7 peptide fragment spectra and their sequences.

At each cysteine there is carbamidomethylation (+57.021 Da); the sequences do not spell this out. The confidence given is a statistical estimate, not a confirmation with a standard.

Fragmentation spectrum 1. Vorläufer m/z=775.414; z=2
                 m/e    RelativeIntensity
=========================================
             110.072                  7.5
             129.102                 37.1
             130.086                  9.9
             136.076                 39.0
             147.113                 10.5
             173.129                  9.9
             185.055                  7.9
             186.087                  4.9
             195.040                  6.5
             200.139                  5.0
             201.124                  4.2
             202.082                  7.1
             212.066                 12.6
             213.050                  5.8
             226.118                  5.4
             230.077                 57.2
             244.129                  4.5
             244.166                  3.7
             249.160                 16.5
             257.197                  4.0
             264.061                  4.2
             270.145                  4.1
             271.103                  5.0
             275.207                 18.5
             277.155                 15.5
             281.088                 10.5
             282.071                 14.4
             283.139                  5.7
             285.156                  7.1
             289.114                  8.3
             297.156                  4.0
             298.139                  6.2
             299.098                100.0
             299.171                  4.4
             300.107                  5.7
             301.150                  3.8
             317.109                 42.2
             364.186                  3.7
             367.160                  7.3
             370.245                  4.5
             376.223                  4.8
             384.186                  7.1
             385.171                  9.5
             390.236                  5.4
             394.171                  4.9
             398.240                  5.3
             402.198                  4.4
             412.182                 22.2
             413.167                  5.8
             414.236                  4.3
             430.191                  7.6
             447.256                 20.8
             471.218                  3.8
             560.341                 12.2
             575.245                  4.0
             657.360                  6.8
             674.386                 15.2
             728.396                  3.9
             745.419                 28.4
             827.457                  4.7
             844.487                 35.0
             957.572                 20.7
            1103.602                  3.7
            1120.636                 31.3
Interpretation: DNSIYVLANLGDKK
Reliability: high
Other contenders: DNSIYLVANLGDKK (very low)
These differ by one swap of neighbours.
Fragment matches, assuming the first: y1-H2O (129.102), y1-NH3 (130.086), immonium Y (136.076), y1 (147.113), int. SI-CO (173.129), int. AN (186.087), int. SI (201.124), a2 (202.082), b2-H2O (212.066), b2-NH3 (213.050), b2 (230.077), int. DK (244.129), int. IY-CO (249.160), y2-H2O (257.197), y2 (275.207), int. IY (277.155), int. NLG (285.156), a3 (289.114), b3-H2O (299.098), int. LAN (299.171), int. GDK (301.150), b3 (317.109), int. SIY (364.186), int. IYV (376.223), y3 (390.236), int. VLAN (398.240), a4 (402.198), b4-H2O (412.182), b4-NH3 (413.167), int. LGDK (414.236), b4 (430.191), y4 (447.256), y5 (560.341), b5-H2O (575.245), y6-NH3 (657.360), y6 (674.386), y7-NH3 (728.396), y7 (745.419), y9 (957.572), y10-NH3 (1103.602), y10 (1120.636)

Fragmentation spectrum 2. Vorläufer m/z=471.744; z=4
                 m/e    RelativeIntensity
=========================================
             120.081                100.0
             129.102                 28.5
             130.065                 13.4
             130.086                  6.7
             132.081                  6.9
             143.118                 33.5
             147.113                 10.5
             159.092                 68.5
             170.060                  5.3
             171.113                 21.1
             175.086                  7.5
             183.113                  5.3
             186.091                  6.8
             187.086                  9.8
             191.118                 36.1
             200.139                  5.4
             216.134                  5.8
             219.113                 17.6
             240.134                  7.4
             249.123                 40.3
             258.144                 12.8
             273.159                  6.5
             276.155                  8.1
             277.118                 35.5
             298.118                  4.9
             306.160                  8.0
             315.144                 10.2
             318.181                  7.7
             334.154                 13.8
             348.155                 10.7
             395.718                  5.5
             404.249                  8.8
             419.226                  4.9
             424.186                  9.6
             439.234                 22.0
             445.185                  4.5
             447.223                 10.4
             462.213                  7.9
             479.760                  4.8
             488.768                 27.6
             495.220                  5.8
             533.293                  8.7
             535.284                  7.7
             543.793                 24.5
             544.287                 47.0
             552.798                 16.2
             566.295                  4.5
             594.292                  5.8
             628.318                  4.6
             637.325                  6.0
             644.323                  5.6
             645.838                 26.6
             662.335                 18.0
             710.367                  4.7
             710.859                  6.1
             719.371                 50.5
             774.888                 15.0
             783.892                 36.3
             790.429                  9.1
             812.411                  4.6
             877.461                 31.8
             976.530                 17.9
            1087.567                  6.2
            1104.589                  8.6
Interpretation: VAFEFWQVSKEEKEK
Reliability: very high
Other contenders: none in contention
Fragment matches: immonium F (120.081), y1-H2O (129.102), y1-NH3 (130.086), a2 (143.118), y1 (147.113), immonium W (159.092), b2 (171.113), int. AF-CO (191.118), int. SK (216.134), int. AF (219.113), int. FE-CO (249.123), y2-H2O (258.144), y2 (276.155), int. FE (277.118), int. FW-CO (306.160), int. WQ (315.144), b3 (318.181), int. FW (334.154), int. AFE (348.155), y6²⁺ (395.718), y3 (404.249), a4 (419.226), int. FEF (424.186), y7²⁺ (439.234), b4 (447.223), int. FWQ (462.213), y8-H2O²⁺ (479.760), y8²⁺ (488.768), int. AFEF (495.220), y4 (533.293), y9-H2O²⁺ (543.793), y9-NH3²⁺ (544.287), y9²⁺ (552.798), a5 (566.295), b5 (594.292), y10-NH3²⁺ (637.325), y5-H2O (644.323), y10²⁺ (645.838), y5 (662.335), y11-H2O²⁺ (710.367), y11-NH3²⁺ (710.859), y11²⁺ (719.371), y12-H2O²⁺ (774.888), y12²⁺ (783.892), y6 (790.429), y7 (877.461), y8 (976.530), y9-NH3 (1087.567), y9 (1104.589)

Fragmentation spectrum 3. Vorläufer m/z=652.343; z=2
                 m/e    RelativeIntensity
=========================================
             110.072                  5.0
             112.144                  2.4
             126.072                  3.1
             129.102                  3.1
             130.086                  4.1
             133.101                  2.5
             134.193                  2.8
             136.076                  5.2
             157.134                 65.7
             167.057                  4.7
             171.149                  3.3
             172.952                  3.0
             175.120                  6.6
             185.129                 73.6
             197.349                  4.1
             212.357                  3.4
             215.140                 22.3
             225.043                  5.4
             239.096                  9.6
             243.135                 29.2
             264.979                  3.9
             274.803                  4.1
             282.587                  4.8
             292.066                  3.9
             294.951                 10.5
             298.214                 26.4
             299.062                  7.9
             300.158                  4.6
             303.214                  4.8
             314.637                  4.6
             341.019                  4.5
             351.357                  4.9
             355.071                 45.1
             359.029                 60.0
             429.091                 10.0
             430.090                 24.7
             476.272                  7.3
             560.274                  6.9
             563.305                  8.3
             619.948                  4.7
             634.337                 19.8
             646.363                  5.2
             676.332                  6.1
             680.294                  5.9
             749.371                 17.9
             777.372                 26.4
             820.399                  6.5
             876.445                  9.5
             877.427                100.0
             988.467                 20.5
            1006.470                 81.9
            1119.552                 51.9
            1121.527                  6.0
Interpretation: AIIEGADASSLQ[Deamidated]K
Reliability: very high
Other contenders: none in contention
Fragment matches: y1-H2O (129.102), y1-NH3 (130.086), a2 (157.134), b2 (185.129), int. IE-CO (215.140), int. IE (243.135), b3 (298.214), int. IEG (300.158), y4 (476.272), y11²⁺ (560.274), y5 (563.305), y6 (634.337), y7 (749.371), y8 (820.399), y9 (877.427), y10-H2O (988.467), y10 (1006.470), y11 (1119.552)

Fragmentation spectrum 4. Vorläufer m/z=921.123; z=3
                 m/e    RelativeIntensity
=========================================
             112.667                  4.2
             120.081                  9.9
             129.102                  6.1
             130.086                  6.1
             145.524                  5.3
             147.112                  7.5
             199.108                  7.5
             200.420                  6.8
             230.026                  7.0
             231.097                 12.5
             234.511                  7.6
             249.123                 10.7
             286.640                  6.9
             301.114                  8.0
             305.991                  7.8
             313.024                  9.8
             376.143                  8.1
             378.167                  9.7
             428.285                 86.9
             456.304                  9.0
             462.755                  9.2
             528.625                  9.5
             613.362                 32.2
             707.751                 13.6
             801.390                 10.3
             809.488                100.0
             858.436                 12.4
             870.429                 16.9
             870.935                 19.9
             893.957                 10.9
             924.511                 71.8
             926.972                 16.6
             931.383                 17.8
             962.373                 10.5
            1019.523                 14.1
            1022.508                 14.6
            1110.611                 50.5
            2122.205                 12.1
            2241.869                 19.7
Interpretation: TEFTQGMILPTMNGESVDPVGQPALK at M+1
Reliability: high
Other contenders: none in contention
Fragment matches: immonium F (120.081), y1-H2O (129.102), y1-NH3 (130.086), y1 (147.112), int. PT (199.108), b2 (231.097), int. FT (249.123), int. NGE (301.114), b3 (378.167), y4 (428.285), y9²⁺ (462.755), y6 (613.362), y8 (809.488), y17²⁺ (870.429), y17²⁺ isotope (870.935), y9 (924.511), y18²⁺ (926.972), y11 (1110.611)

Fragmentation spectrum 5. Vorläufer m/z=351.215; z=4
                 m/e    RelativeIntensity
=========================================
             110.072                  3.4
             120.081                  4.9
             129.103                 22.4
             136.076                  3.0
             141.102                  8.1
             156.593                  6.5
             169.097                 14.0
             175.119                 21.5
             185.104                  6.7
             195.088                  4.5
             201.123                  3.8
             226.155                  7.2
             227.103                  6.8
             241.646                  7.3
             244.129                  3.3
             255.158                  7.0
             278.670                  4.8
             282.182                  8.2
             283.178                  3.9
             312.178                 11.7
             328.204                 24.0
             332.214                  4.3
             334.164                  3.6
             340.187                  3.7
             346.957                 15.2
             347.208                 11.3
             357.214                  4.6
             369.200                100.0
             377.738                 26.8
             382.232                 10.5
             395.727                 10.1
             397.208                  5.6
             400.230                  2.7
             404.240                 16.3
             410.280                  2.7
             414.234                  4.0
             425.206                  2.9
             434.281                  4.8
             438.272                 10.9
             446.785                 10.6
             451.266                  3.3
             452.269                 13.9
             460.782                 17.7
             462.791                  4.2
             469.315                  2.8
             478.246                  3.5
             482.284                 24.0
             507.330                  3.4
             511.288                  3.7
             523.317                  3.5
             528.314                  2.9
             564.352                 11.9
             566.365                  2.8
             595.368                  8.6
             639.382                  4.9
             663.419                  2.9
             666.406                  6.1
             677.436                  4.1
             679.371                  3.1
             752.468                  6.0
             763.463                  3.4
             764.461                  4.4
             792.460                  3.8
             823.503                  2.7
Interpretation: KDLGPKPALIGHR
Reliability: very high
Other contenders: none in contention
Fragment matches: immonium H (110.072), int. PA-CO (141.102), y2²⁺ (156.593), int. PA (169.097), y1 (175.119), y3²⁺ (185.104), int. GH (195.088), int. PK (226.155), b2-NH3 (227.103), y4²⁺ (241.646), b2 (244.129), y7³⁺ (255.158), int. PAL (282.182), int. GPK (283.178), y2 (312.178), b3-NH3 (340.187), parent-NH3⁴⁺ (346.957), parent-NH3⁴⁺ isotope (347.208), b3 (357.214), y3 (369.200), y7²⁺ (382.232), b8-NH3²⁺ (395.727), b4-NH3 (397.208), b8²⁺ (404.240), int. KPAL (410.280), b4 (414.234), b9-NH3²⁺ (452.269), b9²⁺ (460.782), y4 (482.284), int. PKPAL (507.330), b5 (511.288), y10²⁺ (523.317), y5 (595.368), b6 (639.382), y6 (666.406), y7 (763.463)

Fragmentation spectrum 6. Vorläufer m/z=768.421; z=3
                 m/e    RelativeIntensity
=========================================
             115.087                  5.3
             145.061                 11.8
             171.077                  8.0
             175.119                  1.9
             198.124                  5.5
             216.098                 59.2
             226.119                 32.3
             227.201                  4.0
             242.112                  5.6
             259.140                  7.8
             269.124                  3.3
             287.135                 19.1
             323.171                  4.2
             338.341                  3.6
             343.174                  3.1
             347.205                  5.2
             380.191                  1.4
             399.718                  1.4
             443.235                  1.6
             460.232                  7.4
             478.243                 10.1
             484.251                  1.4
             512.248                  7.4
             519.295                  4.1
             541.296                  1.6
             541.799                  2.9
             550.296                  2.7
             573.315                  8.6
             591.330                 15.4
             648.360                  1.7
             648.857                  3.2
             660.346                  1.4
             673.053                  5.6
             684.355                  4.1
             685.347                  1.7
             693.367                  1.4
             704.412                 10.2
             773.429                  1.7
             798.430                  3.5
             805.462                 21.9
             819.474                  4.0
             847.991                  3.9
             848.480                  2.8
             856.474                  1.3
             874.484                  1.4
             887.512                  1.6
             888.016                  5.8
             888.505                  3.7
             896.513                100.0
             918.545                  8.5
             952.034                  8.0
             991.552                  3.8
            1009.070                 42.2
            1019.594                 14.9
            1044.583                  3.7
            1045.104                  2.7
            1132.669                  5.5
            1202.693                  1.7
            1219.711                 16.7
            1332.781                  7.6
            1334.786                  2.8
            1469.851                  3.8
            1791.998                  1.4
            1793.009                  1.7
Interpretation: SGAAPQPGPAHLSLTITLLMTAR
Reliability: very high
Other contenders: none in contention
Fragment matches: b2 (145.061), y1 (175.119), int. PQ-CO (198.124), b3 (216.098), int. PQ (226.119), a4 (259.140), b4-H2O (269.124), b4 (287.135), int. PQP (323.171), y3 (347.205), int. PQPG (380.191), y4-H2O (460.232), y4 (478.243), a6 (484.251), b6 (512.248), y5-H2O (573.315), y5 (591.330), b15-H2O²⁺ (684.355), b15²⁺ (693.367), y6 (704.412), y7 (805.462), y15²⁺ (819.474), y16²⁺ (847.991), y17-H2O²⁺ (887.512), y17²⁺ (896.513), y8 (918.545), y18-NH3²⁺ (952.034), y19²⁺ (1009.070), y9 (1019.594), y20²⁺ (1044.583), y10 (1132.669), y11-NH3 (1202.693), y11 (1219.711), y13 (1469.851)

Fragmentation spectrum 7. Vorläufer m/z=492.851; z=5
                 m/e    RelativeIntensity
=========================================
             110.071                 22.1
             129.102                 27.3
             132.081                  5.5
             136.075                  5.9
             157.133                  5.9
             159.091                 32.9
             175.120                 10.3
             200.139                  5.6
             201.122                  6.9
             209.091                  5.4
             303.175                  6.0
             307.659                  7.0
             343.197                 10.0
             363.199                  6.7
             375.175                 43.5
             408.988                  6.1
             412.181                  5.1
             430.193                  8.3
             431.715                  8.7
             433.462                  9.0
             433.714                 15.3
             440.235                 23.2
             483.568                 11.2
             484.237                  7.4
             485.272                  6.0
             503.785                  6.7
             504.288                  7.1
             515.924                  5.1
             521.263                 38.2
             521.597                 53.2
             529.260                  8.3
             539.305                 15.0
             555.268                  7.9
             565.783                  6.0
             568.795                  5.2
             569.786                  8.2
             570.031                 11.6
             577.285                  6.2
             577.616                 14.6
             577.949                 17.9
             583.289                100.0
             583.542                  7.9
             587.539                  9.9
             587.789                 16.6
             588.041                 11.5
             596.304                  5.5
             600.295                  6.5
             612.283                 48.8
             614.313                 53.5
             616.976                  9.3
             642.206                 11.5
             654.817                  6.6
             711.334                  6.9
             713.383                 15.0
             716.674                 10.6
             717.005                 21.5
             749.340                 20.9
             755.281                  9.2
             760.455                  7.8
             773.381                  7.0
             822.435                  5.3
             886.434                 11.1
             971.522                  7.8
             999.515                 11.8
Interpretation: LAKGDEVWLRMGNGALHGDHQR
Reliability: very high
Other contenders: none in contention
Fragment matches: immonium H (110.071), a2 (157.133), immonium W (159.091), y1 (175.120), int. AK (200.139), y2 (303.175), b6²⁺ (307.659), y6²⁺ (375.175), int. KGDE (430.193), y7²⁺ (431.715), y3 (440.235), y13³⁺ (483.568), b5 (485.272), y14³⁺ (521.263), y14³⁺ isotope (521.597), y4 (555.268), y15³⁺ (583.289), b6-H2O (596.304), y5 (612.283), b6 (614.313), b7 (713.383), y19³⁺ (716.674), y19³⁺ isotope (717.005), y6 (749.340)

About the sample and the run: Sample species: Homo sapiens. Digest: trypsin. These are HCD spectra.